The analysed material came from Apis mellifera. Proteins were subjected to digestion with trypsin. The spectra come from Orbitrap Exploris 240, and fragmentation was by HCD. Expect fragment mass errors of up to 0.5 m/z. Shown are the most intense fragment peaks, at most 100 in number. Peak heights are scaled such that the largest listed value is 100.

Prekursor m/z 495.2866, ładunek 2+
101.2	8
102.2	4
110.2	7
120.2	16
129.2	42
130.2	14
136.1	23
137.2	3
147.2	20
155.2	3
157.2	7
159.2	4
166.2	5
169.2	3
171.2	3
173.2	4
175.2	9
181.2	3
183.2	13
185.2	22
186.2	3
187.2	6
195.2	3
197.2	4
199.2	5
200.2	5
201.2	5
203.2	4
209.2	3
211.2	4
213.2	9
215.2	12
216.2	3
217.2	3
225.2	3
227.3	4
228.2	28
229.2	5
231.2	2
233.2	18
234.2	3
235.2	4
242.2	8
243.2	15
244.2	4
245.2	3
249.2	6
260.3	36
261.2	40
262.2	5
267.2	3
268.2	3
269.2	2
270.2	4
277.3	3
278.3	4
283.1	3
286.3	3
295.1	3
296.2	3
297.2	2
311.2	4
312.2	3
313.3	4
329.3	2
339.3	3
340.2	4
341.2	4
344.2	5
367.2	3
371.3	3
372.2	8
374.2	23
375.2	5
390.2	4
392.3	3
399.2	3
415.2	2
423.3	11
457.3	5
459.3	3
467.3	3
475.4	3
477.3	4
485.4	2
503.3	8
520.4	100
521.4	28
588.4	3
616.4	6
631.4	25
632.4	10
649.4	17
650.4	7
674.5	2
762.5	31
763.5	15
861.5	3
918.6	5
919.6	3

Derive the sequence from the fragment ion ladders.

Given a precursor m/z of 495.2866 and a charge of 2+, the neutral mass equals 988.559 Da.

y series, C-terminal end first, starting from the mass of water plus a proton (19.018):
y1 147.2: +128.2 = K/Q
y2 260.3: +113.1 = L/I
y3 423.3: +163.0 = Y
y4 520.4: +97.1 = P
y5 649.4: +129.0 = E
y6 762.5: +113.1 = L/I
y7 861.5: +99.0 = V
y8 918.6: +57.1 = G
From the final y ion to the whole peptide (MH+): 71.0 = A

b ladder, read from the N-terminal end, beginning with a proton (1.007):
b? 228.2: +227.2 = a gap that may be A + R, or K/Q + V, or L/I + N (this step gives no order)
b? 341.2: +113.0 = L/I

It matches AGVLEPYLK, which is 988.559 Da by calculation. Telling L from I or K from Q takes more than these masses.

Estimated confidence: 99%
Fragment ions: a2 at 101.2 | b2 or y1-18 at 129.2 | immonium Y at 136.1 | y1 at 147.2 | a3 at 200.2 | b3 at 228.2 | y2-17 at 243.2 | y2 at 260.3 | b4 at 341.2 | y3 at 423.3 | y4 at 520.4 | y4 M+1 at 521.4 | y5-18 at 631.4 | y5 at 649.4 | y5 M+1 at 650.4 | y6 at 762.5 | y6 M+1 at 763.5 | y7 at 861.5 | y8 at 918.6 | y8 M+1 at 919.6